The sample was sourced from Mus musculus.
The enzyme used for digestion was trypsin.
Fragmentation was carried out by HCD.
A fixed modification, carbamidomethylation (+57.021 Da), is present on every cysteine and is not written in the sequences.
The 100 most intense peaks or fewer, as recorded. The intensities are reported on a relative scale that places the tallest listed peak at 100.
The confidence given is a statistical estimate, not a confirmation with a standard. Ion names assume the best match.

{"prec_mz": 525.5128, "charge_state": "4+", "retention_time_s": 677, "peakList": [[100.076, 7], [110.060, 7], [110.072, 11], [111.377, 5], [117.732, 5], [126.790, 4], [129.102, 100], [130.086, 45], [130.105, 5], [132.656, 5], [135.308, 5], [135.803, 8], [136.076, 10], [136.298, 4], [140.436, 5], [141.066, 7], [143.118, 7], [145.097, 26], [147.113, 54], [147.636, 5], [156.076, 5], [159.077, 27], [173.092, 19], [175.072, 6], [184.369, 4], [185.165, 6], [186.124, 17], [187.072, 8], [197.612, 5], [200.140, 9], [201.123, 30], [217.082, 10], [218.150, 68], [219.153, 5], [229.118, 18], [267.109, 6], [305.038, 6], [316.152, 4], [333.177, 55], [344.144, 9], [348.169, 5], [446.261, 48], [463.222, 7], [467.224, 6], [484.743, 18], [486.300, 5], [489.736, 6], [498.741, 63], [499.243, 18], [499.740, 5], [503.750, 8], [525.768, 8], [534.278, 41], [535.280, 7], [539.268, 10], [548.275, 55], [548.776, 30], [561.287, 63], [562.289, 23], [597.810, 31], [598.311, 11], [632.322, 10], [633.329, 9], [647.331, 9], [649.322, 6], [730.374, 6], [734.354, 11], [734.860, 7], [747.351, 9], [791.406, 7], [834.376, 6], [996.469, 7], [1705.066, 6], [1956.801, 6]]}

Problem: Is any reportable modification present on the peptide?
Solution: None.

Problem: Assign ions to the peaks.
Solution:
m/z 110.072: Imm-H
m/z 129.102: y1-H2O
m/z 130.086: y1-NH3
m/z 130.105: y1-H2O isotope
m/z 141.066: internal TG-H2O
m/z 145.097: a2
m/z 147.113: y1
m/z 159.077: internal TG
m/z 173.092: b2
m/z 186.124: internal GK
m/z 187.072: internal DA
m/z 200.140: y2-H2O
m/z 201.123: y2-NH3
m/z 218.150: y2
m/z 219.153: y2 isotope
m/z 229.118: internal DL
m/z 267.109: internal EH
m/z 316.152: y3-NH3
m/z 333.177: y3
m/z 344.144: internal DLD
m/z 446.261: y4
m/z 486.300: b5
m/z 489.736: b9-H2O^2
m/z 498.741: b9^2
m/z 499.243: b9^2 isotope
m/z 499.740: b9^2 2nd isotope
m/z 539.268: b10-H2O^2
m/z 548.275: b10^2
m/z 548.776: b10^2 isotope
m/z 561.287: y5
m/z 562.289: y5 isotope
m/z 597.810: b11^2
m/z 598.311: b11^2 isotope
m/z 632.322: y6
m/z 730.374: b7
m/z 734.354: b14^2
m/z 734.860: b14^2 isotope
m/z 747.351: y7
m/z 834.376: y8
m/z 996.469: b9

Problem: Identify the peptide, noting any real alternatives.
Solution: ATGKKEDEHVVASDADLDAK
Assignment confidence: confident, 99%

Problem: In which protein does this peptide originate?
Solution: Islet cell autoantigen 1 (Ica1, P97411), residues 39 to 58.

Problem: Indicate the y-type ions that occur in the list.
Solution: y1, y2, y3, y4, y5, y6, y7 and y8.

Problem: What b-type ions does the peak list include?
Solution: b2, b5, b7, b9, b10, b11 and b14.

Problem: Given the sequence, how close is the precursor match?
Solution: Taking 525.5117 as the calculated m/z, the error equals +2.0 ppm.